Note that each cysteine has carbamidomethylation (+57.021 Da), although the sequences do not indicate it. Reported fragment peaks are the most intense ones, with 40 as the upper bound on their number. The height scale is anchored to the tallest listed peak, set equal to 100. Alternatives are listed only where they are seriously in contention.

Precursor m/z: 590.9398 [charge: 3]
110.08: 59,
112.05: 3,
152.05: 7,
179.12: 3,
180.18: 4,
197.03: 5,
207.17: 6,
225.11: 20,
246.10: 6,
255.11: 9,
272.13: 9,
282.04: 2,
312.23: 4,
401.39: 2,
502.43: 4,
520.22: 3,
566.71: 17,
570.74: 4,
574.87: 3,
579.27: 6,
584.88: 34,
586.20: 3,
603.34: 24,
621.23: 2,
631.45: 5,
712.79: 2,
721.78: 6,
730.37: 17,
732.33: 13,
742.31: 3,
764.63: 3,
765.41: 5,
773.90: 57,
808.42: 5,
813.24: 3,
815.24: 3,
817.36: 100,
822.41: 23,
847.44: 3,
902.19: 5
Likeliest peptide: HSSPTEERDEPAYPR (99%)
Modified residues: none
Molecular formula: C74H111N23O28
Error: +0.4 ppm
Share of listed intensity explained: 81%
Cleavages seen: 10 of 14
Measured neutral mass: 1769.798 Da
Order taken from the database: P4-T5, P11-Y13, P14-R15
Peak identities:
ion	m/z
imm H	110.08
a2	197.03
b2-H2O	207.17
b2	225.11
y2-NH3	255.11
y2	272.13
b3	312.23
y8^2	502.43
b9^2	520.22
y9^2	566.71
b10^2	584.88
y5	603.34
b6-H2O	621.23
y10^2	631.45
y12^2	730.37
y6	732.33
y13^2	773.90
y14-H2O^2	808.42
y14^2	817.36
y7	847.44

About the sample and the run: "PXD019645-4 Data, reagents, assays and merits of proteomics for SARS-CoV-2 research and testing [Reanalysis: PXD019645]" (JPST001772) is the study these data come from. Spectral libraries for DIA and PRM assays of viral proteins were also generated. Cell lysates digested, fractionated, analysed by LC-MS/MS on an Orbitrap Fusion Lumos. Proteolysis: trypsin. The mass spectrometer was Orbitrap Fusion Lumos. Fragment tolerance: 0.5 m/z.